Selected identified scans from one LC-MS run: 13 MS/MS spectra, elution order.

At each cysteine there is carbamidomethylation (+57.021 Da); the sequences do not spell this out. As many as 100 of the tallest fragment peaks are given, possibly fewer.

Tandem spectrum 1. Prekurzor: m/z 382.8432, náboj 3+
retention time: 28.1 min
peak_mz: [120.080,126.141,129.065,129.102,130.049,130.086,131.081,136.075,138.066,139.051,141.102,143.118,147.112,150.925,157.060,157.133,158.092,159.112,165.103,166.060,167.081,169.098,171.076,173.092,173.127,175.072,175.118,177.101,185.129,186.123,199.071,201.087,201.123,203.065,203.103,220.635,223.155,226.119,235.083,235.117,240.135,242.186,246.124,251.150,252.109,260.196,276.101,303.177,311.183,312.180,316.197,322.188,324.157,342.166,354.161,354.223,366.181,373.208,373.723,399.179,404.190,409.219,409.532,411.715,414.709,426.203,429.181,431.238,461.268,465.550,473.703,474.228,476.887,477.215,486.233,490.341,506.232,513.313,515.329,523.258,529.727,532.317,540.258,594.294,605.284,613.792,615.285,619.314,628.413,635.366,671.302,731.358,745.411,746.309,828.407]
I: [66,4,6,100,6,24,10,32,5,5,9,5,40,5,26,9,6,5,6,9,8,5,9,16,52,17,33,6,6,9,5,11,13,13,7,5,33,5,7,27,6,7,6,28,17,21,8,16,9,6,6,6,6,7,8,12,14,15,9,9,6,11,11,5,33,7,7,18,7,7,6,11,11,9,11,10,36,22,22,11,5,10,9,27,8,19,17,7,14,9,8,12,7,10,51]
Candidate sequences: {"SLAEMESSHR": "90%"}
Elemental formula: C45H75N15O18S | Neutral mass: 1145.508 Da
Fragment annotation: 173.127: a2; 175.118: y1; 615.285: y5; 201.123: b2; 486.233: y4; 429.181: y7-H2O++; 158.092: y1-NH3; 312.180: y2; 473.703: y8++

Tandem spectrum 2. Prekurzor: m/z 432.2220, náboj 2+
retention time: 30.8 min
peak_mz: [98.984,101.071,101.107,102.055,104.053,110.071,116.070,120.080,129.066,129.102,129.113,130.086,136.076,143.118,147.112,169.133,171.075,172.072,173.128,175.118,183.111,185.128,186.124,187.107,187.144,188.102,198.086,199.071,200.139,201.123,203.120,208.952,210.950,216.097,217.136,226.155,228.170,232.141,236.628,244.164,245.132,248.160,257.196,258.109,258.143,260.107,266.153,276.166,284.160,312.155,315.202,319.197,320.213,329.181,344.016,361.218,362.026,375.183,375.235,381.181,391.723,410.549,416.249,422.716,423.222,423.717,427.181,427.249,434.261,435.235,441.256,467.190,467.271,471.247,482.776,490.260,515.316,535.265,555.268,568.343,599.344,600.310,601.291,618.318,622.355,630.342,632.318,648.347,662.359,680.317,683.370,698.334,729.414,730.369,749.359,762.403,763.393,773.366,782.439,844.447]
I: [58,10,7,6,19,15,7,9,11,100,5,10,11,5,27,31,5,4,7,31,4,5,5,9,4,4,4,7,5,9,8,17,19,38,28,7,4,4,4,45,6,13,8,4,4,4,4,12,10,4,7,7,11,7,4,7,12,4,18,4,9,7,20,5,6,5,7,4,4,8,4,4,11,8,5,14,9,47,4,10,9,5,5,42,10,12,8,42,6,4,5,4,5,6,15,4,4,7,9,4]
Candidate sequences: {"TNICVTR": "99%"}
Elemental formula: C34H62N12O12S | Neutral mass: 862.429 Da
Fragment annotation: 535.265: y4; 648.347: y5; 216.097: b2; 175.118: y1; 375.235: y3; 276.166: y2; 630.342: y5-H2O; 329.181: b3; 199.071: b2-NH3; 423.222: precursor-H2O++; 129.113: R immonium; 198.086: b2-H2O; 312.155: b3-NH3; 188.102: a2
Looks chimeric with: VKKPDVDVTAPK (3+), giving 147.112: y1; 228.170: b2; 244.164: y2; 315.202: y3; 416.249: y4; 515.316: y5; 568.343: b5; 729.414: y7; 782.439: b7

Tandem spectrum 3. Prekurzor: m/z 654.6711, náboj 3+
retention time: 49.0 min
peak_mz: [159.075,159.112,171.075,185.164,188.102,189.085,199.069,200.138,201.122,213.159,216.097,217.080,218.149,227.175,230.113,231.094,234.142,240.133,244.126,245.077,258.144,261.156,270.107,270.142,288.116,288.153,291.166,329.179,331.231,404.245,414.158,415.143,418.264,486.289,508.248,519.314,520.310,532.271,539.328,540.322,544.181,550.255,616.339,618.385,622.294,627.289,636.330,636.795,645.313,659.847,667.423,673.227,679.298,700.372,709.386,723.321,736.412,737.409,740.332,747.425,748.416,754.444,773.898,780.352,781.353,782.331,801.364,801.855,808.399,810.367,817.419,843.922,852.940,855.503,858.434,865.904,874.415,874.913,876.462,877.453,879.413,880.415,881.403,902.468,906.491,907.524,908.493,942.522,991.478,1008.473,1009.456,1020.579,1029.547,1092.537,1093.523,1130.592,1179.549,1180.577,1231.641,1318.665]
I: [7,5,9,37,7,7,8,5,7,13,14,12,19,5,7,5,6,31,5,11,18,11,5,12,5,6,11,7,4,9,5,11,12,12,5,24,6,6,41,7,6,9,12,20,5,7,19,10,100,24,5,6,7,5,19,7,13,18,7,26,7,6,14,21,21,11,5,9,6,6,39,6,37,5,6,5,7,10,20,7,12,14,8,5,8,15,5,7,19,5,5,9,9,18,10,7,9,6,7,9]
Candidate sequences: {"ASVASEVSTTSSTSKPPIGR": "99%"}
Elemental formula: C81H140N24O32 | Neutral mass: 1960.991 Da
Fragment annotation: 539.328: y5; 817.419: y16++; 852.940: y17++; 240.133: b3-H2O; 659.847: y13++; 709.386: y14++; 258.144: b3; 773.898: y15++; 270.142: int(VST-H2O); 616.339: y12++; 1029.547: y10; 1318.665: y13; 1231.641: y12; 1130.592: y11; 159.075: b2; 329.179: b4; 942.522: y9; 754.444: y7; 843.922: y17-H2O++; 808.399: y16-H2O++; 288.153: int(VST); 902.468: y18++; 270.107: int(ASE-H2O); 700.372: y14-H2O++; 855.503: y8; 667.423: y6; 288.116: int(ASE)

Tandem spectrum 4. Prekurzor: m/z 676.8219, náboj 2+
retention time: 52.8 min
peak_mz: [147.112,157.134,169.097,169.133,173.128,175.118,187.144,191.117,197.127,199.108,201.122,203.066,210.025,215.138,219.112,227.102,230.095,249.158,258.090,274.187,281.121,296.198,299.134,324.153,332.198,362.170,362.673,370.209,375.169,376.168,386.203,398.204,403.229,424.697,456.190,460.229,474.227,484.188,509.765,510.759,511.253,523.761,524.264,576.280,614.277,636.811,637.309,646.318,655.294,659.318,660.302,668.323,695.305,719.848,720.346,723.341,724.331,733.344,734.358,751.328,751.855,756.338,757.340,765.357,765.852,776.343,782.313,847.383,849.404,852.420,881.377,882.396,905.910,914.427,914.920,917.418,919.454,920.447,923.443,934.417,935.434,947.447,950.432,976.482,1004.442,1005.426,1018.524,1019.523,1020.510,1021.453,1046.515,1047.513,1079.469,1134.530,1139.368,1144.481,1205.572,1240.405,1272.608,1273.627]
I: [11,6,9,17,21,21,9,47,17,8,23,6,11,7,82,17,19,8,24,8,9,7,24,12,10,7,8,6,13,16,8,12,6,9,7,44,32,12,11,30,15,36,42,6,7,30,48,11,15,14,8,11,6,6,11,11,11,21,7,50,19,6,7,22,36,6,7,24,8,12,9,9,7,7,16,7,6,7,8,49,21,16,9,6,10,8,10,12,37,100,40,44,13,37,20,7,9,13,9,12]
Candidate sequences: {"FALSSNSQDEVR": "99%"}
Elemental formula: C56H89N17O22 | Neutral mass: 1351.629 Da
Fragment annotation: 1021.453: y9; 219.112: b2; 934.417: y8; 191.117: a2; 1134.530: y10; 847.383: y7; 733.344: y6; 175.118: y1; 1079.469: b10; 668.323: precursor-NH3++; 646.318: y5; 1004.442: y9-NH3; 332.198: b3; 1205.572: y11; 950.432: b9; 274.187: y2; 386.203: y3-NH3; 403.229: y3

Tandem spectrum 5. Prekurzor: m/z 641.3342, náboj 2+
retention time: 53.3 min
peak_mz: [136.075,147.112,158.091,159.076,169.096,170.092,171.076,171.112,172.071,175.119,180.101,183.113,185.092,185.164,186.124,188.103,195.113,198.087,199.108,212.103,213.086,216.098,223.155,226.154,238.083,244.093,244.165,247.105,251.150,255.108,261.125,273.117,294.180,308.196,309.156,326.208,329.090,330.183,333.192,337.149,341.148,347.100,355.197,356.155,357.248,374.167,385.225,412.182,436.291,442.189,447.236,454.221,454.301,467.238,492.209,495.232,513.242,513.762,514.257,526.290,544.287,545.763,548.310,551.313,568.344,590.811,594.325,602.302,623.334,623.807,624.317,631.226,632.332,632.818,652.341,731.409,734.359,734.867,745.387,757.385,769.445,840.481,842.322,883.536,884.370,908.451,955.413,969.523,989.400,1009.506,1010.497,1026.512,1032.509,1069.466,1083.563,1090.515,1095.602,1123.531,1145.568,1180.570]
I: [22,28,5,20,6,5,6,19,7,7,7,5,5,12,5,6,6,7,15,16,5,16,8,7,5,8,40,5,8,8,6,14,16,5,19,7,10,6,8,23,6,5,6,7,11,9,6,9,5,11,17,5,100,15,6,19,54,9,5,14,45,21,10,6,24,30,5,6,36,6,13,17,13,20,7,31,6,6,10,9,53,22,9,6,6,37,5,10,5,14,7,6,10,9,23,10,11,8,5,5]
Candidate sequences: {"TPNEAPSVLEPK": "99%"}
Elemental formula: C56H92N14O20 | Neutral mass: 1280.654 Da
Fragment annotation: 769.445: y7; 244.165: y2; 590.811: y11++; 147.112: y1; 1083.563: y10; 840.481: y8; 632.818: precursor-NH3++; 171.112: a2; 199.108: b2; 632.332: precursor-H2O++; 442.189: b4; 969.523: y9; 412.182: int(PNEA); 226.154: y2-H2O; 385.225: y7++; 341.148: int(PNE); 355.197: y3-H2O

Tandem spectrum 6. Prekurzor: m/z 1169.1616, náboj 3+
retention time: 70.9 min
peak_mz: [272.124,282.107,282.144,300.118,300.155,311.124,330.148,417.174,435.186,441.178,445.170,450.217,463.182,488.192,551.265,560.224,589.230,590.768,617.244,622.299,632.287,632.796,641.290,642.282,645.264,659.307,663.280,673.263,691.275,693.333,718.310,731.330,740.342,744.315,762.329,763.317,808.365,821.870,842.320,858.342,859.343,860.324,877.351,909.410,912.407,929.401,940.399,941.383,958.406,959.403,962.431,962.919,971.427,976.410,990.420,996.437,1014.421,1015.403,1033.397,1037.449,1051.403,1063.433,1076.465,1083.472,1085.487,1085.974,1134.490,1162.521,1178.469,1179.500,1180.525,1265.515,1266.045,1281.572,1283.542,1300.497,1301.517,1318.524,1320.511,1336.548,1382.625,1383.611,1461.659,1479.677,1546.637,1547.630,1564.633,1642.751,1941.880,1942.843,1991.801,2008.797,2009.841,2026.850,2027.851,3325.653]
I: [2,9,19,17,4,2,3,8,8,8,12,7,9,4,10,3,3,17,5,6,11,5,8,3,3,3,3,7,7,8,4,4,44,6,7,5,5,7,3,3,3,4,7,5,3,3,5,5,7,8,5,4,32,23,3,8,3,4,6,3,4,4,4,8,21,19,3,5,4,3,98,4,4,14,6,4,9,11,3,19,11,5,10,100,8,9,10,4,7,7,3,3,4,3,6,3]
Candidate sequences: {"TTDSTEQNVSDGTPMPDSYPTTPSSTDAATSESK": "99%"}
Elemental formula: C141H221N37O65S | Neutral mass: 3504.463 Da
Fragment annotation: 1479.677: y15; 1180.525: y12; 740.342: y15++; 971.427: y19++; 976.410: b9; 1085.487: y21++; 282.144: int(PTT-H2O); 1336.548: b13; 590.768: y12++; 300.118: b3-H2O; 1281.572: y13; 1318.524: b13-H2O; 632.287: y13-H2O++; 1382.625: y14; 551.265: y5; 1564.633: b15; 1461.659: y15-H2O; 463.182: int(PDSY); 1547.630: b15-NH3; 641.290: y13++; 1083.472: y11; 996.437: y10; 693.333: y7; 441.178: int(PMPD); 959.403: b9-NH3; 1546.637: b15-H2O; 821.870: y16++; 877.351: b8; 691.275: int(PMPDSY); 958.406: b9-H2O; 450.217: y4; 622.299: y6; 808.365: y8; 1162.521: y12-H2O; 909.410: y9; 763.317: b7; 617.244: b6-H2O; 962.431: y19-H2O++; 731.330: y15-H2O++; 860.324: b8-NH3; 300.155: int(PTT); 1076.465: y21-H2O++; 1063.433: b10; 1642.751: y16; 1178.469: b11; 962.919: y19-NH3++; 488.192: b5-H2O; 859.343: b8-H2O; 2008.797: b19-H2O; 330.148: int(TPM); 272.124: int(PSS)

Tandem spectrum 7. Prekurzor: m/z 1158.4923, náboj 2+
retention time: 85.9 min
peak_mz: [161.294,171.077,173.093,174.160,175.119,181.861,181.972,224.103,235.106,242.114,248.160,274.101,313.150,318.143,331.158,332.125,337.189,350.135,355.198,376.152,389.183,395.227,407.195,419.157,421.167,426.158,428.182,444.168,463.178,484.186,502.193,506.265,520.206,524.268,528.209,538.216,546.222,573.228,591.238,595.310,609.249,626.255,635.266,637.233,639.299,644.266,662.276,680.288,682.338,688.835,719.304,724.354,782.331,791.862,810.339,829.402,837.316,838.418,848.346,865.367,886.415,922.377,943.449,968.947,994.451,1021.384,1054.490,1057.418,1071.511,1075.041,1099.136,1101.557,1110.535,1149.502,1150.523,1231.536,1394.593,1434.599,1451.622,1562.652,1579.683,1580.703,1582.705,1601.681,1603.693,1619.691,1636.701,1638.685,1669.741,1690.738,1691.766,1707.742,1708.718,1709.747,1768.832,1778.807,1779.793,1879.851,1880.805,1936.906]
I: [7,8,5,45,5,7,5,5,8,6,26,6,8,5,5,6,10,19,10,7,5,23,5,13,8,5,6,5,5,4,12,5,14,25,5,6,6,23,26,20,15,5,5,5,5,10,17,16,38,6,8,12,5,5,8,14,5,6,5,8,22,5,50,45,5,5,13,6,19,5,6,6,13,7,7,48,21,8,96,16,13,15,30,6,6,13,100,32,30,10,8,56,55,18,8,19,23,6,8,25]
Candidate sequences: {"SDFSTAAGQGYCQGGFSAEFTK": "99%"}
Elemental formula: C100H142N26O36S | Neutral mass: 2314.970 Da
Fragment annotation: 1636.701: y15; 1451.622: y13; 1707.742: y16; 943.449: y9; 1231.536: y11; 682.338: y6; 248.160: y2; 591.238: b6-H2O; 524.268: y4; 395.227: y3; 1394.593: y12; 595.310: y5; 350.135: b3; 1071.511: y10; 662.276: b7-H2O; 680.288: b7; 1562.652: y14-NH3; 609.249: b6; 829.402: y7; 520.206: b5-H2O; 1579.683: y14; 1054.490: y10-NH3; 1619.691: y15-NH3; 419.157: b4-H2O; 719.304: b8-H2O; 235.106: int(FS); 810.339: y15-NH3++; 865.367: b9; 1434.599: y13-NH3; 1149.502: precursor-H2O++; 538.216: b5; 332.125: b3-H2O; 922.377: b10; 331.158: int(STAA); 848.346: b9-NH3; 506.265: y4-H2O; 173.093: int(TA); 407.195: int(FSTA)

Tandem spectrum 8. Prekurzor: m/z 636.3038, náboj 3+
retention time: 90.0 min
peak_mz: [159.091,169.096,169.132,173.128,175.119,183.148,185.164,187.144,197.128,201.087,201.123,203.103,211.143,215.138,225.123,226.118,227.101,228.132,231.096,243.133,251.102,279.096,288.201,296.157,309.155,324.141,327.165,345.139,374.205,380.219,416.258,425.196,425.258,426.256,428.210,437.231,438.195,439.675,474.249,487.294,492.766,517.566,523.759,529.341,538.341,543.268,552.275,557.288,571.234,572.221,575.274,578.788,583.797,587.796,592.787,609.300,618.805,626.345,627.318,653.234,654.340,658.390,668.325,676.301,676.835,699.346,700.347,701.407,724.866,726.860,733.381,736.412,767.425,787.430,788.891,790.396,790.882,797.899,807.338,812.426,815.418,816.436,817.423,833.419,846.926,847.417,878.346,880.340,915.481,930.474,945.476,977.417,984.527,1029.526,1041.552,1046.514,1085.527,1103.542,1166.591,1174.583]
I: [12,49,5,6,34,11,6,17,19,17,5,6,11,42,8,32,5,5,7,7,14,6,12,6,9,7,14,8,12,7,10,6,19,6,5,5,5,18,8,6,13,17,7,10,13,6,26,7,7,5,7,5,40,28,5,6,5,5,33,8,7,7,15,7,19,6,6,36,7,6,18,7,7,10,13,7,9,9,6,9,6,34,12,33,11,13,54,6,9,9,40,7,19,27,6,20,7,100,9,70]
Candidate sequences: {"AGDTVIPLYVPQCGECK": "90%"}
Elemental formula: C82H131N21O27S2 | Neutral mass: 1905.890 Da
Fragment annotation: 878.346: y7; 439.675: y7++; 345.139: b4; 653.234: y5; 767.425: b8; 557.288: b6; 977.417: y8; 654.340: b7; 626.345: a7

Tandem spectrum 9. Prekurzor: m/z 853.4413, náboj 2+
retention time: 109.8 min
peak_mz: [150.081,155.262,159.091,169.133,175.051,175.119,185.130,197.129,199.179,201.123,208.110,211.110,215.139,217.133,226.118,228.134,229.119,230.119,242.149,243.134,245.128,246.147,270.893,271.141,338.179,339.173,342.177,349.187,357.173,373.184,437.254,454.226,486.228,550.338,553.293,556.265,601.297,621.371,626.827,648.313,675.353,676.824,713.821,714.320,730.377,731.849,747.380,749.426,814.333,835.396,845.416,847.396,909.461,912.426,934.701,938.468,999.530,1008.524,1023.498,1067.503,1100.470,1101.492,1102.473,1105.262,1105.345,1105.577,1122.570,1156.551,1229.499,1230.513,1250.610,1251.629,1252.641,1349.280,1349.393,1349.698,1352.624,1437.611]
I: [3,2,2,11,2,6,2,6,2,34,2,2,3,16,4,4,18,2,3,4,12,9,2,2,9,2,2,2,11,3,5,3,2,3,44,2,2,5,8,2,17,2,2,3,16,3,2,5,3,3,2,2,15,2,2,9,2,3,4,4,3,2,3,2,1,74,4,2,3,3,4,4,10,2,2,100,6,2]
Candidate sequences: {"DLQPFPVCQALVYR": "99%"}
Elemental formula: C78H120N20O21S | Neutral mass: 1704.868 Da
Fragment annotation: 1349.698: y11; 1105.577: y9; 553.293: y9++; 201.123: a2; 229.119: b2; 675.353: y11++; 217.133: int(PF-CO); 909.461: y7; 245.128: int(PF); 169.133: int(PV-CO); 357.173: b3; 1252.641: y10; 338.179: y2; 626.827: y10++; 197.129: int(PV); 175.119: y1; 749.426: y6; 437.254: y3; 621.371: y5; 1251.629: b11-H2O; 1067.503: b9-H2O; 226.118: int(QP); 373.184: int(QPF); 1008.524: y8; 242.149: int(LQ); 454.226: b4; 550.338: y4; 342.177: int(PFP); 601.297: b5; 1156.551: b10; 339.173: b3-H2O; 211.110: b2-H2O

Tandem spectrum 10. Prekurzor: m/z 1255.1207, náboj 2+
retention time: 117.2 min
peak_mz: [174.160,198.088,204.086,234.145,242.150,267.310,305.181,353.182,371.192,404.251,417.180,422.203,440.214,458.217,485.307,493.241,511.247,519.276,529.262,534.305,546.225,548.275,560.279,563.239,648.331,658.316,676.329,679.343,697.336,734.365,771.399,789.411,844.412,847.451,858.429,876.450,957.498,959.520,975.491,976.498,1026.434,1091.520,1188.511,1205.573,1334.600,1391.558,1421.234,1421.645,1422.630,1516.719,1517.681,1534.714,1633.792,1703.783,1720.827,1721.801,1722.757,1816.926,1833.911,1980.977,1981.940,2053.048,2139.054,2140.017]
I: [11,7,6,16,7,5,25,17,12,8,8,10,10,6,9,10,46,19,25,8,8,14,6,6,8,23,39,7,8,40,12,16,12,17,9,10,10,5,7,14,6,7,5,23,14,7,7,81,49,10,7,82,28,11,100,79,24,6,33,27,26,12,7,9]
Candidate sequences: {"EIQSAFISVLSENDELSQDVASK": "99%"}
Elemental formula: C107H173N27O42 | Neutral mass: 2508.227 Da
Fragment annotation: 1720.827: y16; 1534.714: y14; 1421.645: y13; 511.247: b5-H2O; 734.365: y7; 676.329: b6; 1833.911: y17; 1633.792: y15; 1980.977: y18; 529.262: b5; 305.181: y3; 1205.573: y11; 658.316: b6-H2O; 519.276: y5; 847.451: y8; 353.182: b3-H2O; 789.411: b7; 234.145: y2; 1334.600: y12; 976.498: y9; 371.192: b3; 771.399: b7-H2O; 1703.783: y16-NH3; 957.498: b9-H2O; 440.214: b4-H2O; 876.450: b8; 1516.719: b14-NH3; 858.429: b8-H2O; 648.331: a6; 404.251: y4; 1091.520: y10; 2139.054: y20; 1517.681: y14-NH3; 242.150: int(IQ); 458.217: b4

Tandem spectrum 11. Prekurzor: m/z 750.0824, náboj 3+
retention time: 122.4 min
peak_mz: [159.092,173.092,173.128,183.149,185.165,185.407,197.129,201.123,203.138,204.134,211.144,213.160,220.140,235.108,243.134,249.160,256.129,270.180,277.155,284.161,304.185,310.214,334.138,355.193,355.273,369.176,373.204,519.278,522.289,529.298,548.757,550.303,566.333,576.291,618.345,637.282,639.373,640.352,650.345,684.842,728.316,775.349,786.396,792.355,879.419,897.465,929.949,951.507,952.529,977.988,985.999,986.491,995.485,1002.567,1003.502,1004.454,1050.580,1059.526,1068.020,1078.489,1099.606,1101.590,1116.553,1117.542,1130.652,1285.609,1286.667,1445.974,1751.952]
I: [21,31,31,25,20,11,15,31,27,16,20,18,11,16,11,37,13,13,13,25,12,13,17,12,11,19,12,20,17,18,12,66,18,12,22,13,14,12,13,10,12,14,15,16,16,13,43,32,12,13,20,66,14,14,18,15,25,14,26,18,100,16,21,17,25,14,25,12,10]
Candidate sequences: {"SLSLQPDPIVVPGDVIVSVEGK": "90%"}
Elemental formula: C101H170N24O33 | Neutral mass: 2247.225 Da
Fragment annotation: 1099.606: y11; 550.303: y11++; 951.507: b9; 173.128: a2; 201.123: b2; 1050.580: b10; 618.345: y6; 519.278: y5; 369.176: int(VPGD); 529.298: b5; 522.289: int(PDPIV); 204.134: y2; 310.214: int(PIV)

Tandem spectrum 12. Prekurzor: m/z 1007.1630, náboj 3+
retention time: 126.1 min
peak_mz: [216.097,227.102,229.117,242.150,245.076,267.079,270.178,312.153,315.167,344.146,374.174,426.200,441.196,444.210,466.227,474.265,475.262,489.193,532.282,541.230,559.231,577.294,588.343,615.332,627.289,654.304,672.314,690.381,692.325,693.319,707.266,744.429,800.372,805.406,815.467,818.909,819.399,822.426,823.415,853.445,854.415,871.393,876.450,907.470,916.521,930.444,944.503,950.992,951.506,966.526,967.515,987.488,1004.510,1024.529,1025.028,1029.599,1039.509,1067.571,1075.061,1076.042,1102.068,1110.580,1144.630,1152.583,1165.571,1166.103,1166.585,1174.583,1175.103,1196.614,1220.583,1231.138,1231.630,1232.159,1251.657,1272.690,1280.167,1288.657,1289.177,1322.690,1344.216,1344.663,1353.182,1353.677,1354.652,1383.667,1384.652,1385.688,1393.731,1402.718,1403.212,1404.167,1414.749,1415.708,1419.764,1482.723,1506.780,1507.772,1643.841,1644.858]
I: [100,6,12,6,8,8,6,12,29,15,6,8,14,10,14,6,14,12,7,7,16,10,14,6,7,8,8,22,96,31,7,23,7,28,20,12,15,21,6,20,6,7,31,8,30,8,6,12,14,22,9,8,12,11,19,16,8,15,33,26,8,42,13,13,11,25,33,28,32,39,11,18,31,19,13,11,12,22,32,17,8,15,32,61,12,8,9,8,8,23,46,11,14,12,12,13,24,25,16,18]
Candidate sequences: {"SQVEDLQATFSGIHSFQDLTAGVLAQTR": "90%"}
Elemental formula: C131H207N37O45 | Neutral mass: 3018.467 Da
Fragment annotation: 216.097: b2; 1353.677: y25++ iso1; 1403.212: y26++ iso1; 1110.580: y21++; 1075.061: y20++; 1353.182: y25++; 1231.630: y23++ iso1; 916.521: y9; 315.167: b3; 1174.583: y22++; 1166.103: y22-NH3++; 1507.772: y14 iso1; 1506.780: y14; 1402.718: y26++; 744.429: y7; 1288.657: y24++; 822.426: y15++; 815.467: y8; 1025.028: y19++ iso1; 1644.858: y15 iso1; 1231.138: y23++; 1643.841: y15; 1029.599: y10; 559.231: b5; 1344.663: y25-NH3++; 344.146: int(VED); 588.343: y5; 475.262: y4; 1144.630: y11; 950.992: y18++; 1419.764: y13; 1280.167: y24-NH3++; 1024.529: y19++; 1272.690: y12; 444.210: b4; 426.200: b4-H2O; 1393.731: y26-H2O++; 907.470: y17++; 672.314: b6; 1102.068: y21-NH3++; 654.304: b6-H2O; 800.372: b7; 541.230: b5-H2O

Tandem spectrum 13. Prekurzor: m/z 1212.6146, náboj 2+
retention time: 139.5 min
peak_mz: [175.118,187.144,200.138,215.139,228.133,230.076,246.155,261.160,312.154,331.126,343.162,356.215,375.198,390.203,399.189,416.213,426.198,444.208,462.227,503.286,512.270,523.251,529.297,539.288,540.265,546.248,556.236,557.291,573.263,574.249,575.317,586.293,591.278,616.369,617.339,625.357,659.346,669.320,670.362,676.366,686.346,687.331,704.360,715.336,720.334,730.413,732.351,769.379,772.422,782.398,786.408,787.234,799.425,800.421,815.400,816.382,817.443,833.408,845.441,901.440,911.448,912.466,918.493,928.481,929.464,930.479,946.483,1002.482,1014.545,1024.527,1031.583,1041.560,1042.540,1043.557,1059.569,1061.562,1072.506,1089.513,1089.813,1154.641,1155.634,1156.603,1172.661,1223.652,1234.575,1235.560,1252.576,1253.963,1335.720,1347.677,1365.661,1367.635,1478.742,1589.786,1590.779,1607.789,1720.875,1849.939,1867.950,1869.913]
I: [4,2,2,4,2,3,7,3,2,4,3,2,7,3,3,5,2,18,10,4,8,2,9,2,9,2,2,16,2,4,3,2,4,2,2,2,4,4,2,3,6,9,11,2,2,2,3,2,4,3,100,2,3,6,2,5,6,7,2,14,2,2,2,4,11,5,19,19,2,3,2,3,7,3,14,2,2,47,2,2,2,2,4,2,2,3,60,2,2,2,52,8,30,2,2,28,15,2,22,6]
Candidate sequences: {"LTDNIFLEILYSTDPNLSEAR": "99%"}
Elemental formula: C108H170N26O37 | Neutral mass: 2423.215 Da
Fragment annotation: 786.408: y7; 1252.576: y11; 1365.661: y12; 1089.513: y10; 1478.742: y13; 1607.789: y14; 1867.950: y16; 946.483: b8; 1002.482: y9; 444.208: b4; 557.291: b5; 1720.875: y15; 901.440: y8; 1059.569: b9; 704.360: b6; 929.464: b8-NH3; 462.227: y4; 540.265: b5-NH3; 687.331: b6-NH3; 529.297: a5; 246.155: y2; 1042.540: b9-NH3; 375.198: y3; 800.421: b7-NH3; 686.346: b6-H2O; 817.443: b7; 416.213: a4; 1172.661: b10; 175.118: y1; 331.126: int(TDN); 928.481: b8-H2O; 503.286: int(IFLE); 215.139: b2; 799.425: b7-H2O; 1235.560: y11-NH3; 343.162: int(DNI); 261.160: int(IF); 575.317: y5; 1041.560: b9-H2O; 676.366: a6; 390.203: int(FLE); 230.076: int(DN); 1590.779: y14-NH3; 539.288: b5-H2O; 1589.786: y14-H2O; 1155.634: b10-NH3; 187.144: a2; 1154.641: b10-H2O; 769.379: y7-NH3; 1234.575: y11-H2O; 200.138: int(NI-CO); 918.493: a8; 312.154: b3-H2O; 228.133: int(NI); 426.198: b4-H2O; 1335.720: b11; 356.215: int(LEI)

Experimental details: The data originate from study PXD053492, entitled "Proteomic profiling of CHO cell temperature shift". The sample was obtained from Cricetulus griseus. Recorded for this sample: strain: CHO-K1 (monoclonal antibody producing); material: cells; medium: SFM-II; treatment: temperature shift to 31 °C. Proteolysis: trypsin. Instrument: Orbitrap Eclipse; fragmentation: HCD.